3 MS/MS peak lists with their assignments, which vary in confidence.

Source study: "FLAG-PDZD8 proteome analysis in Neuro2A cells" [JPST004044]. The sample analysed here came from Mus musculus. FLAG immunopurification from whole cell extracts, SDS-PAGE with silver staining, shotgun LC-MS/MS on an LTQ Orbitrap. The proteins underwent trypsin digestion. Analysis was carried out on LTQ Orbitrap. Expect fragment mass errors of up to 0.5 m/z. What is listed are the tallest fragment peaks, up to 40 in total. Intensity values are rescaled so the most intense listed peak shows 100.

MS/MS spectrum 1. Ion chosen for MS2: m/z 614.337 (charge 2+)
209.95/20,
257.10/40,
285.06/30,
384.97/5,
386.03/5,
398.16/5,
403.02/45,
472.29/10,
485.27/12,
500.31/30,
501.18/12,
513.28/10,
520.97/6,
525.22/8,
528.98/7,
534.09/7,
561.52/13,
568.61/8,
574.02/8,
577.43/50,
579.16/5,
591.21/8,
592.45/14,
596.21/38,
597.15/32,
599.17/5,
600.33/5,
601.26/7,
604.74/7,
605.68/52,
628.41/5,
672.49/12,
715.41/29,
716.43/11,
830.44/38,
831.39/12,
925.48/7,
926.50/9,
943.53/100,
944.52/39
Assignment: (cam)-NILDSKPAANK
ID confidence: 75%
Identified fragments:
mz,ion
943.53,y9
605.68,parent-H2O^2+
257.10,a2
944.52,y9 13C
830.44,y8
285.06,b2
500.31,y5
715.41,y7
485.27,a4
831.39,y8 13C
501.18,y5 13C
716.43,y7 13C
513.28,b4
472.29,y9^2+
926.50,y9-NH3
925.48,y9-H2O
528.98,y10^2+
600.33,b5
398.16,b3
628.41,y6

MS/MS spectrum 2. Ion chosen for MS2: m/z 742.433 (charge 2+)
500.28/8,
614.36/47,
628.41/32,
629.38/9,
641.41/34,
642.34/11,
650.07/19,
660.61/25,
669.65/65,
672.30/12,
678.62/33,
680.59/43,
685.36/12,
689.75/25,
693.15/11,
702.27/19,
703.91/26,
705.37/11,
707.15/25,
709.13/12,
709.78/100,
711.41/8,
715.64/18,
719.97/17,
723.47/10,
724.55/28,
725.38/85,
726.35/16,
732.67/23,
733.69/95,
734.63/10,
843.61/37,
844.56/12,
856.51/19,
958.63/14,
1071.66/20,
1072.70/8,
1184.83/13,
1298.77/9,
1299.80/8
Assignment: (cam)-KNILDSKPAANKK
ID confidence: 50%
Alternatives: K(cam)NILDSKPAANKK (confidence 35%)
The peaks do not settle the modification site.
Identified fragments for the first candidate:
mz,ion
733.69,parent-H2O^2+
669.65,b12^2+
843.61,y8
641.41,b5
628.41,y6
1071.66,y10
650.07,y12^2+
856.51,b7
958.63,y9
1184.83,y11
844.56,y8 13C
642.34,b5 13C
1298.77,y12
629.38,y6 13C
1299.80,y12 13C
711.41,b6-NH3
1072.70,y10 13C

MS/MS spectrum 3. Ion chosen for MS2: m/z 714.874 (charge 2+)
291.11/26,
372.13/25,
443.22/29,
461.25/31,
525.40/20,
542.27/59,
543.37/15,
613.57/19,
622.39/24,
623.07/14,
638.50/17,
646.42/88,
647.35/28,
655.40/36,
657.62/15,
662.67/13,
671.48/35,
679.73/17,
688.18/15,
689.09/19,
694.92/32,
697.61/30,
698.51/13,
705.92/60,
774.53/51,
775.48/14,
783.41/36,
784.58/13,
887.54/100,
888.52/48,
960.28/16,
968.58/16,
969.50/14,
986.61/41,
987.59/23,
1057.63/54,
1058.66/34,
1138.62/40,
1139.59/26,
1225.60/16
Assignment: (cam)-NAEAVLQGQGLSGK
ID confidence: 55%
Alternatives: NAE(cam)AVLQGQGLSGK (confidence 35%)
The peaks do not settle the modification site.
Identified fragments for the first candidate:
mz,ion
887.54,y9
646.42,y7
705.92,parent-H2O^2+
542.27,b5
1057.63,y11
774.53,y8
888.52,y9 13C
986.61,y10
1138.62,b11
655.40,b6
783.41,b7
1058.66,y11 13C
461.25,y5
443.22,b4
647.35,y7 13C
1139.59,b11 13C
291.11,y3
372.13,b3
987.59,y10 13C
525.40,b5-NH3
1225.60,b12
968.58,b9 or y10-H2O
543.37,b5 13C
775.48,y8 13C
784.58,b7 13C